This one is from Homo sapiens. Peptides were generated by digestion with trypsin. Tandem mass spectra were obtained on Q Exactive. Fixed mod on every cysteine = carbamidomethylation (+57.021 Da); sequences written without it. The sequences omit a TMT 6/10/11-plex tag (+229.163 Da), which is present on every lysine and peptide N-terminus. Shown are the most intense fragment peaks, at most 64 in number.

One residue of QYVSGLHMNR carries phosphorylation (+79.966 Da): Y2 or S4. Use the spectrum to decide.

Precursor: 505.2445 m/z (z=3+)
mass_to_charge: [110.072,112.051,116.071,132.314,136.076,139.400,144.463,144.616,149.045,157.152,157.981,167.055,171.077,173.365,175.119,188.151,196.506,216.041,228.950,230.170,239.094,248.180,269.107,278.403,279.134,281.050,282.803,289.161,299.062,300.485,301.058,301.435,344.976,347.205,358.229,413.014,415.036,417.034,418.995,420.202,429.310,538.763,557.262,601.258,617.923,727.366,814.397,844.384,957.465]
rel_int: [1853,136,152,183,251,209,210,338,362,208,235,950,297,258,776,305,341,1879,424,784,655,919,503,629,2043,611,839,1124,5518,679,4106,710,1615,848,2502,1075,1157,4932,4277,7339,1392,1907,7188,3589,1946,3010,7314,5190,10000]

The answer is Y2, corresponding to QY(+79.97)VSGLHMNR. Supporting ion data: b2 at 601.258 and y7 at 814.397. Fit: Y2, not S4.

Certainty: 99%
Assignments: 110.072 (imm. H); 136.076 (imm. Y); 175.119 (y1); 216.041 (imm. Y(ph)); 230.170 (tag ion); 269.107 (int. HM); 279.134 (y4²⁺); 289.161 (y2); 358.229 (b1); 420.202 (y3); 538.763 (b7-H2O²⁺); 557.262 (y4); 601.258 (b2); 727.366 (y6); 814.397 (y7); 844.384 (b5); 957.465 (b6)